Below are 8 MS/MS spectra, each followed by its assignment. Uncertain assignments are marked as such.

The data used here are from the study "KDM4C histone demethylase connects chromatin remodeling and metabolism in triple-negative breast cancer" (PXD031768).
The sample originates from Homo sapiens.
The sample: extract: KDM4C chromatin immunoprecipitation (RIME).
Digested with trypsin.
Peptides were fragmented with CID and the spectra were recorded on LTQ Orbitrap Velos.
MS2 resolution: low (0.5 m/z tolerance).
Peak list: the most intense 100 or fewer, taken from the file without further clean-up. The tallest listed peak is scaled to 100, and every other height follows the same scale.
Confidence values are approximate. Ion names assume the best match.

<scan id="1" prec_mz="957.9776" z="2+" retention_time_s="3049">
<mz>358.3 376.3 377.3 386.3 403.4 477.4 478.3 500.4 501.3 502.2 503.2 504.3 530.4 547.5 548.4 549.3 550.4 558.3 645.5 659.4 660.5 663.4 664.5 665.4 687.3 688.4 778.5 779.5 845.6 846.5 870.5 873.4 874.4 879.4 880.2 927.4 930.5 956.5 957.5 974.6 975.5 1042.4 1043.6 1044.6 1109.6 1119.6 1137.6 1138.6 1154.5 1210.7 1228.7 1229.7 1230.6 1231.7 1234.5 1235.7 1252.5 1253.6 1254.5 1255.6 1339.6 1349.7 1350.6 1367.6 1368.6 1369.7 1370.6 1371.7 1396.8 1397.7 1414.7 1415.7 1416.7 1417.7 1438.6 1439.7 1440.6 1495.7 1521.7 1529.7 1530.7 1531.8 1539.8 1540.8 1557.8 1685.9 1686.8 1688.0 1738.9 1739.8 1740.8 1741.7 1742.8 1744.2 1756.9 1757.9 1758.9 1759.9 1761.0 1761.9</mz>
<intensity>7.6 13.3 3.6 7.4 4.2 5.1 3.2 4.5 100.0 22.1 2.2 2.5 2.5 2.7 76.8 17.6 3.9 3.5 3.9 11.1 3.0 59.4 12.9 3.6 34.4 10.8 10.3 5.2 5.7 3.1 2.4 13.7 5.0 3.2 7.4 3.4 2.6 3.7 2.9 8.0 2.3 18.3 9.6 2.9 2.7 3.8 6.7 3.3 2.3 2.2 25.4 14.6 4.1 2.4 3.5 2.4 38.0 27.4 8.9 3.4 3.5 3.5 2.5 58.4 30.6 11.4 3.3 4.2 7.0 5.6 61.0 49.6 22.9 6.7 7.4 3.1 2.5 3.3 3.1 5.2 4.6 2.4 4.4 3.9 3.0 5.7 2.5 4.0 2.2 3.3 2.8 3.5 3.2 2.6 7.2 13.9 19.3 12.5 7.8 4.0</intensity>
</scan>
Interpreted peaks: y1 +K[+229.1629] (376.3), y2 +T (477.4), y3 +A (548.4), y4 +D (663.4), y5 +D (778.5), y7 +TY (1042.4), y8 +W (1228.7), y10 +GE (1414.7), y11 +D (1529.7), b2 +[+229.1629]-GV (386.3), b3 +D (501.3), b4 +G (558.3), b5 +E (687.3), b6 +W (873.4), b7 +T (974.6), b8 +Y (1137.6), b9 +D (1252.5), b10 +D (1367.6), b11 +A (1438.6), b12 +T (1539.8), y4-H2O (645.5), y8-H2O (1210.7), b8-H2O (1119.6), b9-H2O (1234.5), b12-H2O (1521.7), a5 (659.4), y1 M+1 (377.3), b3 M+1 (502.2), y3 M+1 (549.3), y4 M+1 (664.5), b5 M+1 (688.4), y5 M+1 (779.5), b6 M+1 (874.4), b7 M+1 (975.5), y7 M+1 (1043.6), b8 M+1 (1138.6), y8 M+1 (1229.7), b9-H2O M+1 (1235.7), b9 M+1 (1253.6), b10 M+1 (1368.6), y10 M+1 (1415.7), b11 M+1 (1439.7), y11 M+1 (1530.7), b12 M+1 (1540.8)
Plausible peptides: {"[+229.1629]-GVDGEWTYDDATK[+229.1629]": "99%"}
Mods: a TMT 6/10/11-plex tag on the N-terminus and a TMT 6/10/11-plex tag on K13 | Molecular formula: C79[13C]8H129N17[15N]2O29 | Error: -0.3 ppm | Organism: Streptococcus sp. | Precursor neutral mass: 1913.941 Da

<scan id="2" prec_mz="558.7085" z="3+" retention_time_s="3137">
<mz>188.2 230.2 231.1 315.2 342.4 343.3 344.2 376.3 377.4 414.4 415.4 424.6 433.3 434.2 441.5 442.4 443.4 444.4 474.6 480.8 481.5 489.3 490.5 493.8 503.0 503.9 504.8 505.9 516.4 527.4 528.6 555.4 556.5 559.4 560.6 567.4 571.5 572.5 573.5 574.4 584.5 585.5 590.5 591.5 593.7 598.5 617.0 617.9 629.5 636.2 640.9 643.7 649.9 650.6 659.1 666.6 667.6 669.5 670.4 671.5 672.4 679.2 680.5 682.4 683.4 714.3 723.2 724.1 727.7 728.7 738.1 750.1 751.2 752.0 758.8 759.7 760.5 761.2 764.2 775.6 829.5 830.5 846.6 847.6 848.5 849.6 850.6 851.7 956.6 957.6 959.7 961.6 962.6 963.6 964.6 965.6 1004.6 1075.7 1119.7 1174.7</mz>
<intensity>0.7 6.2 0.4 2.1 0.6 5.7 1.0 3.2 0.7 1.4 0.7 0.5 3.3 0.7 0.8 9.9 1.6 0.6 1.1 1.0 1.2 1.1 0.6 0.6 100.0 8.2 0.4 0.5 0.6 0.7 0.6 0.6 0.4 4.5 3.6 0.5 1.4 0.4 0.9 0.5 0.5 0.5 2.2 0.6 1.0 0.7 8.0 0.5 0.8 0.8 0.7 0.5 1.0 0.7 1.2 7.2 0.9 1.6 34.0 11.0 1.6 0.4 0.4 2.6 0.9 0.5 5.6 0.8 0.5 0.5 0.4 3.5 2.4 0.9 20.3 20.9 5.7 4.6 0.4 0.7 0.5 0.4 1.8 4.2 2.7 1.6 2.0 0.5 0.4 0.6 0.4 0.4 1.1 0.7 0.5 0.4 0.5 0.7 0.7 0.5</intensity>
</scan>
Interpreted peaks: y1 +K[+229.1629] (376.3), y3 +TL (590.5), y5²⁺ +GK[+229.1629] (503.0), y7²⁺ +IN[+0.9840] (617.0), y8²⁺ +V (666.6), b1 +[+229.1629]-L (343.3), b2 +V (442.4), b4 +IN[+0.9840] (670.4), a1 (315.2), y1 M+1 (377.4), b2 M+1 (443.4), y3 M+1 (591.5), b4 M+1 (671.5)
Plausible peptides: {"[+229.1629]-LVIN[+0.9840]GK[+229.1629]TLK[+229.1629]": "98%"}
Mods: a TMT 6/10/11-plex tag on the N-terminus, deamidation on N4, a TMT 6/10/11-plex tag on K6 and a TMT 6/10/11-plex tag on K9 | Molecular formula: C69[13C]12H143N14[15N]3O19 | Error: -1.4 ppm | Organism: Streptococcus sp. | Precursor neutral mass: 1673.104 Da

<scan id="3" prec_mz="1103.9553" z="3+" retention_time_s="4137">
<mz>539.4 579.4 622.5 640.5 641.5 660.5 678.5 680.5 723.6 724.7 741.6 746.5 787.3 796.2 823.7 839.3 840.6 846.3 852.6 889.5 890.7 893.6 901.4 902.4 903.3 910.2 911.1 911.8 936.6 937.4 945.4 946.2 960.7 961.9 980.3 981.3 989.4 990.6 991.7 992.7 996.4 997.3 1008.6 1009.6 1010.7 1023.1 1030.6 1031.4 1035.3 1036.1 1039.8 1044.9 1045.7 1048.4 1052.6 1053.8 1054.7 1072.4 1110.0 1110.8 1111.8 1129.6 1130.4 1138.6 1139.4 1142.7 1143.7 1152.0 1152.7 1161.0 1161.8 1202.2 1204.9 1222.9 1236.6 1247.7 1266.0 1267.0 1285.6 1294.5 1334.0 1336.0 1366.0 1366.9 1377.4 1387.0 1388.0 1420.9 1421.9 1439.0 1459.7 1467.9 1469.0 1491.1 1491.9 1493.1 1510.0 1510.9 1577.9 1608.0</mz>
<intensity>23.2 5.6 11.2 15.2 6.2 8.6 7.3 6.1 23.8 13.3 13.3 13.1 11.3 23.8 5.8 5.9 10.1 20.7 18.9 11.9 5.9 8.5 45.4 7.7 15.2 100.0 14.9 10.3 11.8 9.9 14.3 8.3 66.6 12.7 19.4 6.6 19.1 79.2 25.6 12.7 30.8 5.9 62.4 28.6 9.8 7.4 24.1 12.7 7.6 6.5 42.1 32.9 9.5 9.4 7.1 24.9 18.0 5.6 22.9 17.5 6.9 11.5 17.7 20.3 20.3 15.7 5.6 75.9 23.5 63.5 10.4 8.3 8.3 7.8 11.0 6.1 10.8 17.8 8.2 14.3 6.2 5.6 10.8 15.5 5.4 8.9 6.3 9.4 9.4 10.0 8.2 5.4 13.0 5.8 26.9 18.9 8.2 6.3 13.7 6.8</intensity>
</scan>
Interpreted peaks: no ion series assigned
Plausible peptides: unidentified
Precursor neutral mass: 3308.844 Da

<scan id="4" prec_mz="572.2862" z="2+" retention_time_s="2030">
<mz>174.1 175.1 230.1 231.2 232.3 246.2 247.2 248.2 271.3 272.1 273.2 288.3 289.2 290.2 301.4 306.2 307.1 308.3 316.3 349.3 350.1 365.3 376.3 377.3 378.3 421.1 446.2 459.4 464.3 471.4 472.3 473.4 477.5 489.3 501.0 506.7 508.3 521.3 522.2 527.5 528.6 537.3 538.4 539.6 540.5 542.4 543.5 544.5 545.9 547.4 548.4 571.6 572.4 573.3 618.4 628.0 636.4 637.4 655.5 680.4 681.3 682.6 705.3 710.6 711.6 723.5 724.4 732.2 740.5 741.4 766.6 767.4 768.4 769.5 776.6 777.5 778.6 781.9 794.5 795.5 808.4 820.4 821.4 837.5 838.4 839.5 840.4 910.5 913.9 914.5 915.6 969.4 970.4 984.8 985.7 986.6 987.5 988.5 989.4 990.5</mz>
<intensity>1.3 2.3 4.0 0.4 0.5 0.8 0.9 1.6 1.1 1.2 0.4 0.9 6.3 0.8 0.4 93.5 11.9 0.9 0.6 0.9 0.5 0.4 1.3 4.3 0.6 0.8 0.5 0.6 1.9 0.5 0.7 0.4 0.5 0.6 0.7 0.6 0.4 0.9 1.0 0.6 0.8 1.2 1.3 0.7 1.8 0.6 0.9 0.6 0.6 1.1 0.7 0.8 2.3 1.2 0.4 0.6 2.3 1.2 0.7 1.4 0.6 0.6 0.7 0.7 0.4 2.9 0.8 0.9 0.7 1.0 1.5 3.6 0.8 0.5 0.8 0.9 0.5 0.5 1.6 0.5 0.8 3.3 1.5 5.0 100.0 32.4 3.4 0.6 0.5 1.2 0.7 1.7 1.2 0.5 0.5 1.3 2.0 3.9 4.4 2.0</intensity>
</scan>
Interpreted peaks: y1 +R (175.1), y2 +M (306.2), y7 (767.4), b1 +[+229.1629]-F (377.3), b4 +STA (636.4), b5 +S (723.5), b6 +D (838.4), y2-NH3 (289.2), b6-H2O (820.4), b1 M+1 (378.3), b4 M+1 (637.4), b5 M+1 (724.4), y7 M+1 (768.4), b6-H2O M+1 (821.4), b6 M+1 (839.5)
Plausible peptides: {"[+229.1629]-FSTASDMR": "99%"}
Mods: a TMT 6/10/11-plex tag on the N-terminus | Molecular formula: C45[13C]4H79N12[15N]O16S | Error: -1.3 ppm | Organism: Homo sapiens | Precursor neutral mass: 1142.558 Da

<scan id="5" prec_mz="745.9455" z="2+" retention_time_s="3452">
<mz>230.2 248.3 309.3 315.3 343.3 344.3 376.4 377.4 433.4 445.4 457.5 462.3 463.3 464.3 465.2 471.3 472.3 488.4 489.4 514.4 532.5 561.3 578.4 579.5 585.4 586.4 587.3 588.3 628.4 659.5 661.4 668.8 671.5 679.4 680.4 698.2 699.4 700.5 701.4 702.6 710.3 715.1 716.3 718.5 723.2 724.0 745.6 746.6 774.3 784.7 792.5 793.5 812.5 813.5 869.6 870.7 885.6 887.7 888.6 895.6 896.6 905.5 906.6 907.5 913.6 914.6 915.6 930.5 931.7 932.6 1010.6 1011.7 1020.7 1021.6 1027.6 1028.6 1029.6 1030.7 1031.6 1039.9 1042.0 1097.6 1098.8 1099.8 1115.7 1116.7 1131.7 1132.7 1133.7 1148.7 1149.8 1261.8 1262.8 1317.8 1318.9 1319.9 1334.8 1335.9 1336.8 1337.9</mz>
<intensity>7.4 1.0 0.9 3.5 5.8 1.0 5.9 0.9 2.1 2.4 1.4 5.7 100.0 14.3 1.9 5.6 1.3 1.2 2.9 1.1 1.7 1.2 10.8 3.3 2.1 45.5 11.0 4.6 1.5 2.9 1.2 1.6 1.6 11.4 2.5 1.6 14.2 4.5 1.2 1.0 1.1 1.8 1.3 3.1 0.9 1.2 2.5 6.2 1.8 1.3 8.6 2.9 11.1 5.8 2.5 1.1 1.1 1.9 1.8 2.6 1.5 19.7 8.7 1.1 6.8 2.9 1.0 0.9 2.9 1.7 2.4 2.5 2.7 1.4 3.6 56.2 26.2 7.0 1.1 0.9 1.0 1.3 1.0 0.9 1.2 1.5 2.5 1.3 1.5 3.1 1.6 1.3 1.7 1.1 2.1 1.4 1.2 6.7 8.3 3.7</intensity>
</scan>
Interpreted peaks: y1 +K[+229.1629] (376.4), y2 +S (463.3), y3 +N[+0.9840] (578.4), y4 +T (679.4), y5 +L (792.5), y6 +I (905.5), y7 +D (1020.7), y8 +Q (1148.7), b1 +[+229.1629]-L (343.3), b2 +Q (471.3), b3 +D (586.4), b4 +I (699.4), b5 +L (812.5), b6 +T (913.6), b7 +N[+0.9840] (1028.6), y8-NH3 (1131.7), b6-H2O (895.6), b7-H2O (1010.6), b7-NH3 (1011.7), a1 (315.3), y1 M+1 (377.4), y2 M+1 (464.3), b2 M+1 (472.3), y3 M+1 (579.5), b3 M+1 (587.3), y4 M+1 (680.4), b4 M+1 (700.5), y5 M+1 (793.5), b5 M+1 (813.5), y6 M+1 (906.6), b6 M+1 (914.6), y7 M+1 (1021.6), b7 M+1 (1029.6), y8-NH3 M+1 (1132.7), y8 M+1 (1149.8)
Plausible peptides: {"[+229.1629]-LQDILTN[+0.9840]SK[+229.1629]": "99%"}
Mods: a TMT 6/10/11-plex tag on the N-terminus, deamidation on N7 and a TMT 6/10/11-plex tag on K9 | Molecular formula: C60[13C]8H117N13[15N]2O21 | Error: +0.5 ppm | Organism: Homo sapiens | Precursor neutral mass: 1489.876 Da

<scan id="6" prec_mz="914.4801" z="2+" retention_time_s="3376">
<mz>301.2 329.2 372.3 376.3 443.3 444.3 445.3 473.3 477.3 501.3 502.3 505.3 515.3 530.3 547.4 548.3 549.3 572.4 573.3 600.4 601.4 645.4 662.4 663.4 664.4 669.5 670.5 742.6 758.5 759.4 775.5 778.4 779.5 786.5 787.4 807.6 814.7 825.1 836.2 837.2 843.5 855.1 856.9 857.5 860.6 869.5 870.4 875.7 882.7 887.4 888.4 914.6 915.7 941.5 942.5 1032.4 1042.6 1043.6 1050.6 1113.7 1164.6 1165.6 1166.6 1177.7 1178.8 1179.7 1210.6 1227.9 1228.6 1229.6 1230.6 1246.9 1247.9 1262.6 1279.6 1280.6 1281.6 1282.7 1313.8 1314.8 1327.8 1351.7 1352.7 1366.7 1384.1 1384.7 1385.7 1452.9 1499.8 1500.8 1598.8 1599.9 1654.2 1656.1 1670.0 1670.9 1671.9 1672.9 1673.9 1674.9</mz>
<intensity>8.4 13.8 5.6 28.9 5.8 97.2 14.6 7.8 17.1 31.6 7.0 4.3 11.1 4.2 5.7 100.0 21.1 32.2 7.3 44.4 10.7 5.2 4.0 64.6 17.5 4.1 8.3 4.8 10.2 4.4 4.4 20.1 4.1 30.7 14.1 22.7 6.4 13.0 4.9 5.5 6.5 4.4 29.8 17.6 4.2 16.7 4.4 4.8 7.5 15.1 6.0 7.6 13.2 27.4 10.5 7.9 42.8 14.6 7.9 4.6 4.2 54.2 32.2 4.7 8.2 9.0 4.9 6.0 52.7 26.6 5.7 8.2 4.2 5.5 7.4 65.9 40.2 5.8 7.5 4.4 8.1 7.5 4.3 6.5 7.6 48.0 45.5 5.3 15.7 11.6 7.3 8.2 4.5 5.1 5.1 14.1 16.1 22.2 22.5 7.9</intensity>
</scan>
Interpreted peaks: y1 +K[+229.1629] (376.3), y2 +T (477.3), y3 +A (548.3), y4 +D (663.4), y5 +D (778.4), y6 +Y (941.5), y7 +T (1042.6), y8 +W (1228.6), y9 +V (1327.8), y10 +G (1384.7), y11 +D (1499.8), b1 +[+229.1629]-V (329.2), b2 +D (444.3), b3 +G (501.3), b4 +V (600.4), b5 +W (786.5), b6 +T (887.4), b7 +Y (1050.6), b8 +D (1165.6), b9 +D (1280.6), b10 +A (1351.7), b11 +T (1452.9), y3-H2O (530.3), y4-H2O (645.4), y8-H2O (1210.6), y10-H2O (1366.7), b6-H2O (869.5), b9-H2O (1262.6), a1 (301.2), a3 (473.3), a4 (572.4), a5 (758.5), b2 M+1 (445.3), b3 M+1 (502.3), y3 M+1 (549.3), b4 M+1 (601.4), y4 M+1 (664.4), y5 M+1 (779.5), b5 M+1 (787.4), b6-H2O M+1 (870.4), b6 M+1 (888.4), y6 M+1 (942.5), y7 M+1 (1043.6), b8 M+1 (1166.6), y8 M+1 (1229.6), b9 M+1 (1281.6), b10 M+1 (1352.7), y10 M+1 (1385.7), y11 M+1 (1500.8)
Plausible peptides: {"[+229.1629]-VDGVWTYDDATK[+229.1629]": "99%"}
Mods: a TMT 6/10/11-plex tag on the N-terminus and a TMT 6/10/11-plex tag on K12 | Molecular formula: C77[13C]8H128N16[15N]2O26 | Error: +0.0 ppm | Organism: Streptococcus sp. | Precursor neutral mass: 1826.946 Da

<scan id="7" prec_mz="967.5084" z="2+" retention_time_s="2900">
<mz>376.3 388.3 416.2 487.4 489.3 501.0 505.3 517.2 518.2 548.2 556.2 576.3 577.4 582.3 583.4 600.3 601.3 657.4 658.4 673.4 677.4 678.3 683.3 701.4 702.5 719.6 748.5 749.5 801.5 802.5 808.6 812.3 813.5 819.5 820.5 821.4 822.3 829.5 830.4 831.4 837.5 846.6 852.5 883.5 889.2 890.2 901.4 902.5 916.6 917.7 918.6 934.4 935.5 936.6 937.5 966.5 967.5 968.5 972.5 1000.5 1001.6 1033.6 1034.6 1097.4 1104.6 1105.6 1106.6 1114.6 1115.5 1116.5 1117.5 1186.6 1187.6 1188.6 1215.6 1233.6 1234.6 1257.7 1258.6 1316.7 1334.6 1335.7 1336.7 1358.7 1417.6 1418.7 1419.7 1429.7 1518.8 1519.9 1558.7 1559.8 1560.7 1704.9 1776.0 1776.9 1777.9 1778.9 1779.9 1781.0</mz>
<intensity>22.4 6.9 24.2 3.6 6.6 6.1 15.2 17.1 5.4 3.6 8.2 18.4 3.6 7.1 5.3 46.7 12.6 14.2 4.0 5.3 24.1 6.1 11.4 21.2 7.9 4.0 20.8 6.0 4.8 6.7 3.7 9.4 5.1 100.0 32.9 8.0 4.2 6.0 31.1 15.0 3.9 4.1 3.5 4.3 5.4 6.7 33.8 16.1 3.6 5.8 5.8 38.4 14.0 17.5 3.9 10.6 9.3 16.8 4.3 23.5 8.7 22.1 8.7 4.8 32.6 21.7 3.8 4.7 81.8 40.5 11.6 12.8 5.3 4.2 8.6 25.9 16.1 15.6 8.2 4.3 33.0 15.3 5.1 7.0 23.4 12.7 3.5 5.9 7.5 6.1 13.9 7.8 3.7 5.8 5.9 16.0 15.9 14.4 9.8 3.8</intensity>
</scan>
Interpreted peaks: y1 +K[+229.1629] (376.3), y2 +E (505.3), y3 +A (576.3), y4 +T (677.4), y5 +A (748.5), y6 +A (819.5), y7 +D (934.4), y8 +V (1033.6), y9 +A (1104.6), y10 +E (1233.6), y11 +T (1334.6), y12 +T[-18.0106] (1417.6), y13 +T (1518.8), b2 +[+229.1629]-GE (416.2), b3 +T (517.2), b4 +T[-18.0106] (600.3), b5 +T (701.4), b6 +E (830.4), b7 +A (901.4), b8 +V (1000.5), b9 +D (1115.5), b10 +A (1186.6), b11 +A (1257.7), b12 +T (1358.7), b13 +A (1429.7), b14 +E (1558.7), y2-H2O (487.4), y6-H2O (801.5), y7-H2O (916.6), y10-H2O (1215.6), y11-H2O (1316.7), b4-H2O (582.3), b5-H2O (683.3), b6-H2O (812.3), b7-H2O (883.5), a2 (388.3), a3 (489.3), a5 (673.4), a8 (972.5), b3 M+1 (518.2), y3 M+1 (577.4), b4 M+1 (601.3), y4 M+1 (678.3), b5 M+1 (702.5), y5 M+1 (749.5), b6-H2O M+1 (813.5), y6 M+1 (820.5), b6 M+1 (831.4), b7 M+1 (902.5), y7 M+1 (935.5), b8 M+1 (1001.6), y8 M+1 (1034.6), y9 M+1 (1105.6), b9 M+1 (1116.5), b10 M+1 (1187.6), y10 M+1 (1234.6), b11 M+1 (1258.6), y11 M+1 (1335.7), y12 M+1 (1418.7), y13 M+1 (1519.9), b14 M+1 (1559.8)
Plausible peptides: {"[+229.1629]-GETT[-18.0106]TEAVDAATAEK[+229.1629]": "80%", "[+229.1629]-GETTT[-18.0106]EAVDAATAEK[+229.1629]": "5%"}
Organism: Streptococcus sp. | Precursor neutral mass: 1933.002 Da

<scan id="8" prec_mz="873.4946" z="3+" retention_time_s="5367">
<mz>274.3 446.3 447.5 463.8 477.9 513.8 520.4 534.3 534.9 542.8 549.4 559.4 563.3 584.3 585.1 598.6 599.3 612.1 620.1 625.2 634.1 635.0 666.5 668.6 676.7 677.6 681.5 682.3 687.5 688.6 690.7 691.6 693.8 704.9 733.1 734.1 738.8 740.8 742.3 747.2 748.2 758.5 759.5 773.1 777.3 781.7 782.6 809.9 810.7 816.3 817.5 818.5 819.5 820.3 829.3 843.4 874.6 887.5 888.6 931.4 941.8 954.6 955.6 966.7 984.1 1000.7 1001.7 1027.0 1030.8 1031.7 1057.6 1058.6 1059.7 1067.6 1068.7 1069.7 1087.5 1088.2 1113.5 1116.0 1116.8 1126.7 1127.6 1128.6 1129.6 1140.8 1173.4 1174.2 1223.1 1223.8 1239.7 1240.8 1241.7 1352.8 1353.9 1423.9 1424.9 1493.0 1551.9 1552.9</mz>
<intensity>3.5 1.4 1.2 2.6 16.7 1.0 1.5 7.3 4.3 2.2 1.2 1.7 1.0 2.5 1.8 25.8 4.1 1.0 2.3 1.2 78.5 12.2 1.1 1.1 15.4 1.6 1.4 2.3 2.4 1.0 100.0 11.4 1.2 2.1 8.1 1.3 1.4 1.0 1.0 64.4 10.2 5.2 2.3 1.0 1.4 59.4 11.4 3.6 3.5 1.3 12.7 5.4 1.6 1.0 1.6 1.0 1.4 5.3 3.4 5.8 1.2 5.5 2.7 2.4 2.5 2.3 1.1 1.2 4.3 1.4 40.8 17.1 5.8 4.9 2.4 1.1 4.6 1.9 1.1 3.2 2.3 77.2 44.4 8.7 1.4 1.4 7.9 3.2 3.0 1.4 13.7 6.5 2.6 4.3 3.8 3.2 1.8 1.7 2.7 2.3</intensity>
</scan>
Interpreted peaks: y2 +VR (274.3), y6 (687.5), y7 +A (758.5), y8 +E (887.5), y9 +I (1000.7), y10 +G (1057.6), y11 +S[-18.0106] (1126.7), y12 +I (1239.7), y13 +L (1352.8), y13²⁺ (676.7), y14 +A (1423.9), y15 +Q (1551.9), b6 (817.5), b7 +H (954.6), b7²⁺ (477.9), b8 +I (1067.6), b9²⁺ +Q (598.6), b10²⁺ +A (634.1), b11²⁺ +L (690.7), b12²⁺ +I (747.2), b13²⁺ +S[-18.0106] (781.7), b14²⁺ +G (809.9), b17²⁺ +IEA (966.7), b18²⁺ +Q (1030.8), b21²⁺ +LGD (1173.4), y6 M+1 (688.6), y7 M+1 (759.5), b6 M+1 (818.5), y8 M+1 (888.6), b7 M+1 (955.6), y9 M+1 (1001.7), y10 M+1 (1058.6), b8 M+1 (1068.7), y11 M+1 (1127.6), y12 M+1 (1240.8), y13 M+1 (1353.9), y14 M+1 (1424.9), y15 M+1 (1552.9)
Plausible peptides: {"[+229.1629]-FGAQLAHIQALIS[-18.0106]GIEAQLGDVR": "90%"}
Mods: a TMT 6/10/11-plex tag on the N-terminus and dehydration on S13 | Molecular formula: C115[13C]4H193N32[15N]O33 | Error: +2.9 ppm | Organism: Homo sapiens | Precursor neutral mass: 2617.462 Da